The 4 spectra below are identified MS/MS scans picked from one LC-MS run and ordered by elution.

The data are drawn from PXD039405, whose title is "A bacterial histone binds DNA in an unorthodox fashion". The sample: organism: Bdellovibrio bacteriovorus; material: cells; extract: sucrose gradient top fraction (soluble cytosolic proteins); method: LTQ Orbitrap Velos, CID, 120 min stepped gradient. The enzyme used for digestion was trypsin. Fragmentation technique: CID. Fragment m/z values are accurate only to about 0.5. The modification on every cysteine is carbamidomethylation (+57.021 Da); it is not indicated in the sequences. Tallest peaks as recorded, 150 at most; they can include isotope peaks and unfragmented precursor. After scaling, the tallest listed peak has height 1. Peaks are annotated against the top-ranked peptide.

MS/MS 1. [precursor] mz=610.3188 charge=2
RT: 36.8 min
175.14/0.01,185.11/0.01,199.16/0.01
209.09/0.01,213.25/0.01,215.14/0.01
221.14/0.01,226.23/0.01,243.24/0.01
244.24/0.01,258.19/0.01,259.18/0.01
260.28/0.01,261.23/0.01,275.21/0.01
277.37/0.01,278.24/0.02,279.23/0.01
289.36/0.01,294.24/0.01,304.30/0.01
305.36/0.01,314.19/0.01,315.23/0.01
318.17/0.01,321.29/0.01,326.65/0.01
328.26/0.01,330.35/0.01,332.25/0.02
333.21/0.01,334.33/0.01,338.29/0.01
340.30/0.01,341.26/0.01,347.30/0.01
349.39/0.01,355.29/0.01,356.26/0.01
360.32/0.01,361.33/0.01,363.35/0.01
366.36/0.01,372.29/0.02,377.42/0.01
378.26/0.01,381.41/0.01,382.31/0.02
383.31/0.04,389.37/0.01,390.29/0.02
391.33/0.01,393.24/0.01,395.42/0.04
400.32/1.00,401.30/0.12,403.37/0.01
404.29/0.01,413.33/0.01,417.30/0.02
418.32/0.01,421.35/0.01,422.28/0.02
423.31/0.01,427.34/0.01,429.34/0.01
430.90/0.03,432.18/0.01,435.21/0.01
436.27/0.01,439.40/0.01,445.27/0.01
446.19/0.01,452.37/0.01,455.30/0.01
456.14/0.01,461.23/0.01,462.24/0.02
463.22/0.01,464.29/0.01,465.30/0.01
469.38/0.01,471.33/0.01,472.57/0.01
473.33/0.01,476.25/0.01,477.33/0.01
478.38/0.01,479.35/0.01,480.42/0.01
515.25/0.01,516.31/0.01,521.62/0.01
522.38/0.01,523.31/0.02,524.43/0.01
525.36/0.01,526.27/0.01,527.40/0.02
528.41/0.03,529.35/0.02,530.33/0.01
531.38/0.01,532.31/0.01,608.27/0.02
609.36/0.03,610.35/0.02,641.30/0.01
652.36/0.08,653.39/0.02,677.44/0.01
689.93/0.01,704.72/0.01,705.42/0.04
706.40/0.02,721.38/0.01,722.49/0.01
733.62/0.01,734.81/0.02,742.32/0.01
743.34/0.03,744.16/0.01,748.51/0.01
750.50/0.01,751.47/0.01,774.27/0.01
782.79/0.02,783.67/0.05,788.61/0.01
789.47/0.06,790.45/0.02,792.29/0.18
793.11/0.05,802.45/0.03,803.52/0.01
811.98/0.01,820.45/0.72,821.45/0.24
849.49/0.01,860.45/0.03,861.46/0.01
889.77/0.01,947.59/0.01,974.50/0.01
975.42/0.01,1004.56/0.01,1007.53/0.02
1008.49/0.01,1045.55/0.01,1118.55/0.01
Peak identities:
ion	m/z
y4	400.32
y6 +HD	652.36
y7 +H	789.47
y7++	395.42
y8 +A	860.45
y8++	430.90
b6	705.42
b7 +D	820.45
b10++ +PGA	523.31
y4-NH3	383.31
b7-H2O	802.45
a3	332.25
y4 isotope	401.30
y6 isotope	653.39
b6 isotope	706.40
y7 isotope	790.45
b7-H2O isotope	803.52
b7 isotope	821.45
y8 isotope	861.46
Hits:
* VLFAHHDPGAR (very high)
Precursor error: -2.2 ppm | Bond coverage: 6 of 10 | Precursor neutral mass: 1218.623 Da | Stretches of unproven order: V1-F3, P8-A10

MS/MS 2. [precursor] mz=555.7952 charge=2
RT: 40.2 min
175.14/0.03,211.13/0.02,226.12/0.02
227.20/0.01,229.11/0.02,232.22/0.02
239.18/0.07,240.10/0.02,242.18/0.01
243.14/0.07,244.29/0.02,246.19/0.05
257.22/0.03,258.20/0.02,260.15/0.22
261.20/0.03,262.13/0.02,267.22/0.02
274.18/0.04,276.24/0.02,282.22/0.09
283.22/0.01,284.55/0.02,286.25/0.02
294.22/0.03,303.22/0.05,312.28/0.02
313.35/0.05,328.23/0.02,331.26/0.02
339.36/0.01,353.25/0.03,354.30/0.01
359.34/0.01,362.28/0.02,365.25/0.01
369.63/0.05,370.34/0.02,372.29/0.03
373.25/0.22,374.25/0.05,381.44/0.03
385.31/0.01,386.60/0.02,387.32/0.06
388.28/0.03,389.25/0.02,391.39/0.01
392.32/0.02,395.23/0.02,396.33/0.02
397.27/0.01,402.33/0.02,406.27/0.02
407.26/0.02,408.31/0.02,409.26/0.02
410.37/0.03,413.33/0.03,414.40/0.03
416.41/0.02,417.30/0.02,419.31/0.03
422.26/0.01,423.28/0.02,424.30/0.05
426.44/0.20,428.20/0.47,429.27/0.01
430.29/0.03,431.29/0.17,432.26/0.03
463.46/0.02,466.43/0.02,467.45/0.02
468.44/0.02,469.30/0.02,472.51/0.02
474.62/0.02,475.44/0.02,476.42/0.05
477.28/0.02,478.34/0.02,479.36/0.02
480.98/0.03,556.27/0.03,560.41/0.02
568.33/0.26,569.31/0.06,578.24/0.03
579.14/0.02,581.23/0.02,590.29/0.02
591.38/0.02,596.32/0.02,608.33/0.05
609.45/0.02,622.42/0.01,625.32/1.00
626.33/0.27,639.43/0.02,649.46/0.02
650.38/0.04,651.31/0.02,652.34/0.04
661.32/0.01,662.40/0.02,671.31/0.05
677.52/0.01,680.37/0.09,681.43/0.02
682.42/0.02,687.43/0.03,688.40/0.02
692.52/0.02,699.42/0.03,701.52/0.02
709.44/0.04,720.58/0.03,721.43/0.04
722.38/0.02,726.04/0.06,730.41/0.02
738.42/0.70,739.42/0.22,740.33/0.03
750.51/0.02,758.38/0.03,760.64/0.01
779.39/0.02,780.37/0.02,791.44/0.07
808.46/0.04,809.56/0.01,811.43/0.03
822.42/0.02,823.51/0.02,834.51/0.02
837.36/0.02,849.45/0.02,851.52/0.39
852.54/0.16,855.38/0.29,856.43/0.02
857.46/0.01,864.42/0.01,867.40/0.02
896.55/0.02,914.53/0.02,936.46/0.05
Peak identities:
ion	m/z
y1 +R	175.14
y2 +Q	303.22
y3 +Q	431.29
y4 +H	568.33
y5 +G	625.32
y6 +L	738.42
y7 +I	851.52
y7++	426.44
b2 +VC	260.15
b3 +I	373.25
b6 +LGH	680.37
b7 +Q	808.46
b8 +Q	936.46
y5-NH3	608.33
y6-NH3	721.43
b7-NH3	791.44
a2	232.22
b3 isotope	374.25
y3 isotope	432.26
y4 isotope	569.31
y5-NH3 isotope	609.45
y5 isotope	626.33
b6 isotope	681.43
y6-NH3 isotope	722.38
y6 isotope	739.42
b7 isotope	809.56
y7 isotope	852.54
Hits:
* VCILGHQQR (very high)
Precursor error: -0.5 ppm | Bond coverage: 7 of 8 | Source protein: ATP-dependent 6-phosphofructokinase (pfkA, A0A1Z3N4X1) | Precursor neutral mass: 1109.576 Da | Stretches of unproven order: V1-C2

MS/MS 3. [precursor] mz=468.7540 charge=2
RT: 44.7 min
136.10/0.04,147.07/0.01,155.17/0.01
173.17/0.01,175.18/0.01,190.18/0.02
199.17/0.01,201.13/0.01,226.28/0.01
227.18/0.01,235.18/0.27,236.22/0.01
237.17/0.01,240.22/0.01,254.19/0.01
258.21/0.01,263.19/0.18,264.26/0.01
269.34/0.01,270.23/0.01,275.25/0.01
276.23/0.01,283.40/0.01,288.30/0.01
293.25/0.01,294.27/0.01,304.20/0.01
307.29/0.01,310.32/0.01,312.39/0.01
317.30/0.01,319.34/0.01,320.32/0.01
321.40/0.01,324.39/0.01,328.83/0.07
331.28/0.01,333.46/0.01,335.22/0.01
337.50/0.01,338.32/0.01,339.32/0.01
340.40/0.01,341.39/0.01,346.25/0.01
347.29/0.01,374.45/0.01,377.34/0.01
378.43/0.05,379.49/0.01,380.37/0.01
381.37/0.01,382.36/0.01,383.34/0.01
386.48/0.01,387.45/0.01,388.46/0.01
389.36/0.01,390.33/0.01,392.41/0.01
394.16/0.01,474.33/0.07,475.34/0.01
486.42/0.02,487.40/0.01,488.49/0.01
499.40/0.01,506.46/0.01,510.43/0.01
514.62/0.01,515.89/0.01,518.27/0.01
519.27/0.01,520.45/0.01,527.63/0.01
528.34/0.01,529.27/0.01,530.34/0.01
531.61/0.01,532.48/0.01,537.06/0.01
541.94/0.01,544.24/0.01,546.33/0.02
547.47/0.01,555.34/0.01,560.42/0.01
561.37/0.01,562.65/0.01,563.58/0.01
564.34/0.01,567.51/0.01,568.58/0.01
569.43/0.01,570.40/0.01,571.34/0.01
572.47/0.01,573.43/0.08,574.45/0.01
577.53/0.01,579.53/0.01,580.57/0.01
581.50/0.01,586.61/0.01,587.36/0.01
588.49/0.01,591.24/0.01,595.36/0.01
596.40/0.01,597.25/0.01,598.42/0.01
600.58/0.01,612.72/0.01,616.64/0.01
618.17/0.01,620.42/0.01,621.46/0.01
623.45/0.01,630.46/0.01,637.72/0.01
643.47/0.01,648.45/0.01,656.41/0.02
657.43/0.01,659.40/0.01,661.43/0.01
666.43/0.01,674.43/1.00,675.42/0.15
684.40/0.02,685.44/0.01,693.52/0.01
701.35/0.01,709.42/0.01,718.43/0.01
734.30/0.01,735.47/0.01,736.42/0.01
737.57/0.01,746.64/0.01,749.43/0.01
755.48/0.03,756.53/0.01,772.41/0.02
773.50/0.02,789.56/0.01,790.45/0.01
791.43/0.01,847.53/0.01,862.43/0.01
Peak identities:
ion	m/z
y4	474.33
y5 +V	573.43
y6 +T	674.43
y7 +V	773.50
b2 +YV	263.19
y6-H2O	656.41
y6-H2O++	328.83
y7-H2O	755.48
y7-H2O++	378.43
b5-H2O	546.33
a2	235.18
y4 isotope	475.34
b5-H2O isotope	547.47
y5 isotope	574.45
y6-H2O isotope	657.43
y6 isotope	675.42
y7-H2O isotope	756.53
Hits:
* YVTVTPEK (very high)
Precursor error: -3.1 ppm | Bond coverage: 4 of 7 | Source protein: Sugar ABC transporter substrate-binding protein (B9G79_08760, A0A1Z3N887) | Precursor neutral mass: 935.493 Da | Stretches of unproven order: T5-K8

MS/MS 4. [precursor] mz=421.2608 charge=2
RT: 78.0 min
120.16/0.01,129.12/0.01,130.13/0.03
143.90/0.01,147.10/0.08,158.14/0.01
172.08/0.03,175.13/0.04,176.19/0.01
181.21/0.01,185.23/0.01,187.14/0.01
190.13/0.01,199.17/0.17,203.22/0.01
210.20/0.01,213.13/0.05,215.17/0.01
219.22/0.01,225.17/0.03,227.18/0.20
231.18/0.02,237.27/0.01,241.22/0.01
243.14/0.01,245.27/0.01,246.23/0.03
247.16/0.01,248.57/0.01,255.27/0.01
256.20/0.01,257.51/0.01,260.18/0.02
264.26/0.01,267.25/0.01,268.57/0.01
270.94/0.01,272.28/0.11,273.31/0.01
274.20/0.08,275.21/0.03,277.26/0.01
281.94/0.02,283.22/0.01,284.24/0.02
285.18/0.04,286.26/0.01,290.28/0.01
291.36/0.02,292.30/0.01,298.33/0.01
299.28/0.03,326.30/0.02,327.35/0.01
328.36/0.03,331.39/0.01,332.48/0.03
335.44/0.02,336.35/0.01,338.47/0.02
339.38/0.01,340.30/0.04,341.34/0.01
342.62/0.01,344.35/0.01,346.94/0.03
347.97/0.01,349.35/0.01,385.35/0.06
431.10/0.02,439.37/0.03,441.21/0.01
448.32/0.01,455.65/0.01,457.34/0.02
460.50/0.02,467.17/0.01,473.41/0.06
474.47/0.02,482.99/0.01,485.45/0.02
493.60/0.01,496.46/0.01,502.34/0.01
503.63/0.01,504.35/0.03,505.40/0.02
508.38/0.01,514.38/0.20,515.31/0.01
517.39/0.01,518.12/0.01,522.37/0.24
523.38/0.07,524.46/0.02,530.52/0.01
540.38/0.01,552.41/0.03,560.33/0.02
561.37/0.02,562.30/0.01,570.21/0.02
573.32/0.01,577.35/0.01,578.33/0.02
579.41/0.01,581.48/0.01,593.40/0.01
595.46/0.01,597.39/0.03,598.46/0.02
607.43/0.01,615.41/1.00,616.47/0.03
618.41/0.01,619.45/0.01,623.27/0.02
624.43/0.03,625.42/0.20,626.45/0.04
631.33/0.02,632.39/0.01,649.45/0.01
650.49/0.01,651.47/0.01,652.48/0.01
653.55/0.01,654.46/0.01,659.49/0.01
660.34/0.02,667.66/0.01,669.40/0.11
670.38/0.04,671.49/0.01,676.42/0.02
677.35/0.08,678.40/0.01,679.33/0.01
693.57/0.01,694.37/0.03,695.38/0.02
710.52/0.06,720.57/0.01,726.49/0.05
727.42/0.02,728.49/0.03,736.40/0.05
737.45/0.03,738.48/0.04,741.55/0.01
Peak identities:
ion	m/z
y1 +R	175.13
y2 +P	272.28
y3 +L	385.35
y4 +E	514.38
y5 +T	615.41
y6 +L	728.49
b2 +LL	227.18
b3 +T	328.36
y5-H2O	597.39
y6-H2O	710.52
b4-H2O	439.37
b5-H2O	552.41
a2	199.17
y4 isotope	515.31
y5-H2O isotope	598.46
y5 isotope	616.47
Hits:
* LLTELPR (very high)
Precursor error: +0.2 ppm | Bond coverage: 6 of 6 | Precursor neutral mass: 840.507 Da | Stretches of unproven order: none